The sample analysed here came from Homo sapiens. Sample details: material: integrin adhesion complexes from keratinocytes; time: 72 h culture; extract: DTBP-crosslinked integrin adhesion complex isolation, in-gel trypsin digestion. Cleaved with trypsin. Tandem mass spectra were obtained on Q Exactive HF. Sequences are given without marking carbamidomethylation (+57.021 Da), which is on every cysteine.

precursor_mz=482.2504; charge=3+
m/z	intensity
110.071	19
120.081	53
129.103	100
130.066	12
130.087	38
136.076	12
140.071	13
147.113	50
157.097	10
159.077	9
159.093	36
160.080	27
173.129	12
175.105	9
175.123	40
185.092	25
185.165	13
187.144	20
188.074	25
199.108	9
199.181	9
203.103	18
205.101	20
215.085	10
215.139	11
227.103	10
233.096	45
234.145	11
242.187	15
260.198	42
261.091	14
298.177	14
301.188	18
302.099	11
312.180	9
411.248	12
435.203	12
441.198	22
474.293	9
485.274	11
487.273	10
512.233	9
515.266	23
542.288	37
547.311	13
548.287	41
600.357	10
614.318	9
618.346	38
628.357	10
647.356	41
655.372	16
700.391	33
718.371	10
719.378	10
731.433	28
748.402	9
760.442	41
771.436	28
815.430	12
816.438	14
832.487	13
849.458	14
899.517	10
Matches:
1. MEGDLKAPEVDIK | very strong, 99%
Mods: none
Calculated mass: 1443.7279 Da
Intensity explained: 31%
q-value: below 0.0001
Organism: Homo sapiens
Neutral mass: 1443.729 Da
Residues the ladder does not order: M1-E2, G3-L5, P8-E9, V10-D11
Fragment ions: 129.103: y1-H2O; 130.087: y1-NH3; 147.113: y1; 233.096: a2; 242.187: y2-H2O; 260.198: y2; 261.091: b2; 302.099: internal EGD; 441.198: internal PEVD; 474.293: y4; 700.391: y6; 771.436: y7; 899.517: y8